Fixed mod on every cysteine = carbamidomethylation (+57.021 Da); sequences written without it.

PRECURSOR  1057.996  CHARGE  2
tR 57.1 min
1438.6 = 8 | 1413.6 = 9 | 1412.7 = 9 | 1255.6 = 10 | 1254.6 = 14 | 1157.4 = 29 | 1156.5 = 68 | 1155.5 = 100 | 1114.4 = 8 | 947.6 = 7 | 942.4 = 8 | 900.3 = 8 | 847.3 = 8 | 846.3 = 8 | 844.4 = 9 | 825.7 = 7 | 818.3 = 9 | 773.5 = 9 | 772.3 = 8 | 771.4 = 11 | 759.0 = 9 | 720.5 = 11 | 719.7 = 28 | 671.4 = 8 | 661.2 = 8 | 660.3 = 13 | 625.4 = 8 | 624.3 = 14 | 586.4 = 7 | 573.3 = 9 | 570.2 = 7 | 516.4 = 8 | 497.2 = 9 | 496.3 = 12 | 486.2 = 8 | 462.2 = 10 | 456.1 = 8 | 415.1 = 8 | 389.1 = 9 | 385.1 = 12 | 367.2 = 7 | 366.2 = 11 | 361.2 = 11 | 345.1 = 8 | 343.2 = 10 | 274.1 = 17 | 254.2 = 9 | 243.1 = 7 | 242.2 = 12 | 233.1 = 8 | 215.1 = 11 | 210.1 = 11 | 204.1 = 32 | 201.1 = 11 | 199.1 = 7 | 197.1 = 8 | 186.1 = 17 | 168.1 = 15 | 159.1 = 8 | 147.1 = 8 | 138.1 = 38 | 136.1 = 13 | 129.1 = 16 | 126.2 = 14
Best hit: TLQCEASAVPSAEFQWYK
Reliability: 0.99
Competing matches: n/a
Monoisotopic mass: 2113.9779 Da
Explained intensity: 41%
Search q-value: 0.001
Organism: Homo sapiens
Neutral mass: 2113.977 Da
Assigned peaks: y1-H2O at 129.1 | Imm-Y at 136.1 | y1 at 147.1 | Imm-W at 159.1 | b2-H2O at 197.1 | b2 at 215.1 | b3 at 343.2 | b4-NH3 at 486.2 | y3 at 496.3 | y4 at 624.3 | y5 at 771.4 | b8-NH3 at 844.4 | y6 at 900.3 | b9-H2O at 942.4 | y9 at 1155.5 | y9+i at 1156.5 | y10 at 1254.6 | y10+i at 1255.6 | y12 at 1412.7 | y12+i at 1413.6

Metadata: The material is from Homo sapiens. Proteolysis was carried out with trypsin. MS instrument: Orbitrap Fusion Lumos | fragmentation: HCD. The fragment scans are low resolution (about ±0.5 m/z).